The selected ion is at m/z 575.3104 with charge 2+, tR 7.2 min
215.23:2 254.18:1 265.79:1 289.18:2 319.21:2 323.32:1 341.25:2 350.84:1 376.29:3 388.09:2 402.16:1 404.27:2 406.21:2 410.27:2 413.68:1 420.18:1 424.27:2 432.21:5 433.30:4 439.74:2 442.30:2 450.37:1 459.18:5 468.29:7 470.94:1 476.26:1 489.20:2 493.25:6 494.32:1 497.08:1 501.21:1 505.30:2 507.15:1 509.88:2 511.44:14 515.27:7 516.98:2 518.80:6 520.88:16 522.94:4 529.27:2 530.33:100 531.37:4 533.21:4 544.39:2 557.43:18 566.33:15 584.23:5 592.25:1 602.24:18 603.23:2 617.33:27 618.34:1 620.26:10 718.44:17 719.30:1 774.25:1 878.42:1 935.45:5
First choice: ITGC(cam)TSPGK(tmt) - secure
Modifications: carbamidomethylation on C4 and a TMT 6/10/11-plex tag on K9; Precursor error: -0.0 ppm; Explained intensity: 68%; Species: Mus musculus; Measured neutral mass: 1148.606 Da; Order not shown by the fragments: none
Peak assignments: 376.29 y1; 433.30 y2; 530.33 y3; 617.33 y4; 718.44 y5; 439.74 y6++; 935.45 y7; 468.29 y7++; 518.80 y8++; 432.21 b4; 533.21 b5; 620.26 b6; 459.18 y7-H2O++; 515.27 b5-H2O; 602.24 b6-H2O; 566.33 p-H2O++; 531.37 y3 iso1; 603.23 b6-H2O iso1; 618.34 y4 iso1; 719.30 y5 iso1

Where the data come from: The study covers Homo sapiens and Mus musculus. Protease used: trypsin. Ions fragmented via CID. The fragment scans are low resolution (about ±0.5 m/z).